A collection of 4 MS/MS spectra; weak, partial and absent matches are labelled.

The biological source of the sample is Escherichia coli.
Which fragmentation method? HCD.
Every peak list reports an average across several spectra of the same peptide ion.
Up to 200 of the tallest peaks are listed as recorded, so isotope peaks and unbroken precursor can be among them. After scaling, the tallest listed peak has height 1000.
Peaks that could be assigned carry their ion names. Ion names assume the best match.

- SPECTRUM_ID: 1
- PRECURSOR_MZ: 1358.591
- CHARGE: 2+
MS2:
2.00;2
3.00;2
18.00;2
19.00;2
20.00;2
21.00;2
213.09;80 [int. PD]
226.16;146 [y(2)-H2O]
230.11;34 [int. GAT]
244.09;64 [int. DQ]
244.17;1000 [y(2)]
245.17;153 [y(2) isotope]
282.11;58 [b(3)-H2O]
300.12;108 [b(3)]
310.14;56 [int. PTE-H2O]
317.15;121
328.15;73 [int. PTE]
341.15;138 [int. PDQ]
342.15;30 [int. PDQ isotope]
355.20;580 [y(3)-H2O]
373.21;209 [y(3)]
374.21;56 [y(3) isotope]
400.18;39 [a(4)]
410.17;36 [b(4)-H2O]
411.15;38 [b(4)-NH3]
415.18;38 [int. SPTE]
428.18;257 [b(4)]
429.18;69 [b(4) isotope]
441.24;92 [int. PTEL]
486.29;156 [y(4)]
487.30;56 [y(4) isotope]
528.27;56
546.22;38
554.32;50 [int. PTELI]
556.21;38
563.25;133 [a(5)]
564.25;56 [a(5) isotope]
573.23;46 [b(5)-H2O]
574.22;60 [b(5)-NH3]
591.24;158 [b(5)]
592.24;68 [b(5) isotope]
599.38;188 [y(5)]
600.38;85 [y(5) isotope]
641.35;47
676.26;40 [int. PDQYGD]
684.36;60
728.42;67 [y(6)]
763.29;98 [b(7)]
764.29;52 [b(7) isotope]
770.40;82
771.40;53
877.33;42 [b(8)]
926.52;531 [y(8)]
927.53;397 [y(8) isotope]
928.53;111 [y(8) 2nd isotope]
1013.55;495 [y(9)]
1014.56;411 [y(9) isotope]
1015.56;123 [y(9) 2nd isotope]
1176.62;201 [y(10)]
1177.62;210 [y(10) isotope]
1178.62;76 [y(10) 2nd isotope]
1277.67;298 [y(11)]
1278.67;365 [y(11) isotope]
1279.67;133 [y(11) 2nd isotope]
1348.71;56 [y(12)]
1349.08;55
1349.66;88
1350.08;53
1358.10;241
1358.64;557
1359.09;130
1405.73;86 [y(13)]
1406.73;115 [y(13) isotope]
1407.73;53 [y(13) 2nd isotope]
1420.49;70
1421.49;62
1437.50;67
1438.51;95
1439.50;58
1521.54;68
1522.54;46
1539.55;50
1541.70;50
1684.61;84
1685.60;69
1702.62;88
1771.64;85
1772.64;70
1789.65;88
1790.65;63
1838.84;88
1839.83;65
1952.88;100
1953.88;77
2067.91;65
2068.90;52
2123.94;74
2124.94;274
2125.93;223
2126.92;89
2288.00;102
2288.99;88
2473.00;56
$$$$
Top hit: SPDQYGDNCEVCGATYSPTELIEPK - 99%
Modifications: none; Calculated mass: 2715.1680 Da

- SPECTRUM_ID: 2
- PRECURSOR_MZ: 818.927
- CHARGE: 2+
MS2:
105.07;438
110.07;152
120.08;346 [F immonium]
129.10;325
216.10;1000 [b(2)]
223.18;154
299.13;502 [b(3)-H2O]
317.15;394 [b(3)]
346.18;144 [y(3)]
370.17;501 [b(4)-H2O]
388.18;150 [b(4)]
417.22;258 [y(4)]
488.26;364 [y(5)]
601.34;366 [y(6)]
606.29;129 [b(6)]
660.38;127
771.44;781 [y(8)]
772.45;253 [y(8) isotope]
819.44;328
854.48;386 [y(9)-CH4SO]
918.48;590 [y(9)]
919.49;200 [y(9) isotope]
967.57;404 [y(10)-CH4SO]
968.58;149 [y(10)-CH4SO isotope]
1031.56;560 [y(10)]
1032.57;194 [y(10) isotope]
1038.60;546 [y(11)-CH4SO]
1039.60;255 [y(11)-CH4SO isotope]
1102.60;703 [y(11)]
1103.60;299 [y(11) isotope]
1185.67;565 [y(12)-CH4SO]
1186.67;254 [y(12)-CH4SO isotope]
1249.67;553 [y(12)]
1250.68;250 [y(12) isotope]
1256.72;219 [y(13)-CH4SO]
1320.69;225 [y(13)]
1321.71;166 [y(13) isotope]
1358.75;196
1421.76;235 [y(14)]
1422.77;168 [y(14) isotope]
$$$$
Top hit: SQTAFALM(ox)GLLAANGR - 99%
Modifications: oxidation on M8; Calculated mass: 1635.8403 Da

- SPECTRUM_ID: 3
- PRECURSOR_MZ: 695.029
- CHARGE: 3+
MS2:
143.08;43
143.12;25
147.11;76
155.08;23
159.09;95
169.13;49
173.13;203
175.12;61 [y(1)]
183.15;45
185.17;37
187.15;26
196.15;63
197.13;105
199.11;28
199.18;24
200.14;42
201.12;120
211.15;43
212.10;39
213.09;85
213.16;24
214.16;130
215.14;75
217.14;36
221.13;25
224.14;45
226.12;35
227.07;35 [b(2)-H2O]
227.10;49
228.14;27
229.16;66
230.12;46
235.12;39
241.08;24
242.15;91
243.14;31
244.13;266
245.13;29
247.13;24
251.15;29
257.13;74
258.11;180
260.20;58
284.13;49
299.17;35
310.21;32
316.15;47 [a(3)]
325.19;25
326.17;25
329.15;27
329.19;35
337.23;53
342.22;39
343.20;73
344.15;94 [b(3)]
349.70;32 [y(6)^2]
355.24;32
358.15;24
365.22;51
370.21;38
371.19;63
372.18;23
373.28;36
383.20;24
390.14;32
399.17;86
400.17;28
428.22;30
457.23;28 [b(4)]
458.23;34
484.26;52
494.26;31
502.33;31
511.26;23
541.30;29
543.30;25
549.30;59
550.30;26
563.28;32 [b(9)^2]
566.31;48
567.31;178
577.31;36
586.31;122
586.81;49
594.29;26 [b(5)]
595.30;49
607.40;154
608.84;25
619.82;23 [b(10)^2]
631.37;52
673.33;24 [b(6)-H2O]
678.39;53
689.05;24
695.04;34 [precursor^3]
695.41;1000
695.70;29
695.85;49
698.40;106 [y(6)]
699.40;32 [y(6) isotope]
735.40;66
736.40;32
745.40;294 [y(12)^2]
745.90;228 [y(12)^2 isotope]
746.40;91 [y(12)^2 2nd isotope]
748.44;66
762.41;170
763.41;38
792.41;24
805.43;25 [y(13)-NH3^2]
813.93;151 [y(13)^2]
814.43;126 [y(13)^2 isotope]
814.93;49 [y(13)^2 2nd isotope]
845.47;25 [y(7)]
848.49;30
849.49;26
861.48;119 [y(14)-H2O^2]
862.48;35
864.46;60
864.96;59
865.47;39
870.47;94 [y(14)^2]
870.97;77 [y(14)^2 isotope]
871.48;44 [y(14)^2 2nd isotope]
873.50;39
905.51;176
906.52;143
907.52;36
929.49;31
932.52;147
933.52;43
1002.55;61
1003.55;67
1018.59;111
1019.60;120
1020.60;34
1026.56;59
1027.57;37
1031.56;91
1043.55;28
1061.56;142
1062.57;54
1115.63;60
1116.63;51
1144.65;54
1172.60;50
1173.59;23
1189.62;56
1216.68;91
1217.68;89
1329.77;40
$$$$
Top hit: (ac)-SDVLHPYRDLFPQIGQR - 90%
Modifications: acetylation on the N-terminus; Calculated mass: 2082.0647 Da

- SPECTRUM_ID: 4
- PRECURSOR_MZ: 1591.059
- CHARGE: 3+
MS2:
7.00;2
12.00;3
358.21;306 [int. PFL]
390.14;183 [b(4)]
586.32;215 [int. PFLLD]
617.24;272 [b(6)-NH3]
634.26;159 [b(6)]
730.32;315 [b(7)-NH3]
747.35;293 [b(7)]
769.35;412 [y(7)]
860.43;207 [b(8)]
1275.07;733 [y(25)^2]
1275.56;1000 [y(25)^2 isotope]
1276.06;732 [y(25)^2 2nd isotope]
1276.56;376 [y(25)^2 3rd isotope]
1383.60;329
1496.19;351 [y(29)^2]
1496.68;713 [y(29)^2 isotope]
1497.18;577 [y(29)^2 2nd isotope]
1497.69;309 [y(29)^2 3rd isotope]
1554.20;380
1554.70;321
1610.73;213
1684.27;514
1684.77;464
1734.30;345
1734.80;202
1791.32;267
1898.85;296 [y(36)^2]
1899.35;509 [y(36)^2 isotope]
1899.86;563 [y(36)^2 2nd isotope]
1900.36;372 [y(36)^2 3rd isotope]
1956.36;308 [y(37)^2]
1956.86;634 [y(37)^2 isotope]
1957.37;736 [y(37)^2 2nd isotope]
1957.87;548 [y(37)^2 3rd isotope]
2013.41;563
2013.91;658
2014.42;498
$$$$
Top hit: SGMNPFLLDSEDVFIDLLTDSGTGAVTQSMQAAMMRGDEAYSGSR - 60%